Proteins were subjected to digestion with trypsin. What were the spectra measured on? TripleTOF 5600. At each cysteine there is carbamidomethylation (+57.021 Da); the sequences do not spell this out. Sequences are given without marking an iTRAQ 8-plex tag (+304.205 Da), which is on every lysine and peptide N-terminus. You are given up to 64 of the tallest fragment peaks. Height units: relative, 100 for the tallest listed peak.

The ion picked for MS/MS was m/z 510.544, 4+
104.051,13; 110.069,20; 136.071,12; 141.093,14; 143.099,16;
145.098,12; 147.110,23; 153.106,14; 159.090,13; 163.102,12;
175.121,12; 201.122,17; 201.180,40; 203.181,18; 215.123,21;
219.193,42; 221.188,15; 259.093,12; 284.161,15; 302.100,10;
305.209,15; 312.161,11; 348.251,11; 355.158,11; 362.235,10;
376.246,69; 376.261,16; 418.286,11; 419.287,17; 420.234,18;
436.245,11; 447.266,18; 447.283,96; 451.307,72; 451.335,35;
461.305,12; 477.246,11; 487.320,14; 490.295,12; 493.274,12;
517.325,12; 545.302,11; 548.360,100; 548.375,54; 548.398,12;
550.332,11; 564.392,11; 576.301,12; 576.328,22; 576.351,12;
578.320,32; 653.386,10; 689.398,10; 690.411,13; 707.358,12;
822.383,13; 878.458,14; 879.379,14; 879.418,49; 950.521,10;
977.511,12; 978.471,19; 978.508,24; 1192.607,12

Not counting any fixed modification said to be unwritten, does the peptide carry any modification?
Modifications to report: none.

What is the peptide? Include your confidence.
1) AAMEDGVLTVTVPK	almost certain

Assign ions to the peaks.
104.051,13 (immonium M); 110.069,20 (n/a); 136.071,12 (n/a); 141.093,14 (n/a); 143.099,16 (n/a);
145.098,12 (n/a); 147.110,23 (n/a); 153.106,14 (n/a); 159.090,13 (n/a); 163.102,12 (n/a);
175.121,12 (n/a); 201.122,17 (n/a); 201.180,40 (n/a); 203.181,18 (n/a); 215.123,21 (n/a);
219.193,42 (n/a); 221.188,15 (n/a); 259.093,12 (n/a); 284.161,15 (n/a); 302.100,10 (n/a);
305.209,15 (tag ion); 312.161,11 (n/a); 348.251,11 (a1); 355.158,11 (n/a); 362.235,10 (n/a);
376.246,69 (b1); 376.261,16 (n/a); 418.286,11 (n/a); 419.287,17 (a2); 420.234,18 (n/a);
436.245,11 (n/a); 447.266,18 (n/a); 447.283,96 (b2); 451.307,72 (y1); 451.335,35 (n/a);
461.305,12 (n/a); 477.246,11 (n/a); 487.320,14 (n/a); 490.295,12 (n/a); 493.274,12 (n/a);
517.325,12 (n/a); 545.302,11 (n/a); 548.360,100 (n/a); 548.375,54 (y2); 548.398,12 (n/a);
550.332,11 (a3); 564.392,11 (n/a); 576.301,12 (n/a); 576.328,22 (n/a); 576.351,12 (n/a);
578.320,32 (b3); 653.386,10 (n/a); 689.398,10 (n/a); 690.411,13 (n/a); 707.358,12 (b4);
822.383,13 (b5); 878.458,14 (n/a); 879.379,14 (n/a); 879.418,49 (b6); 950.521,10 (n/a);
977.511,12 (n/a); 978.471,19 (b7); 978.508,24 (n/a); 1192.607,12 (b9)

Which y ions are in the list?
y1 and y2.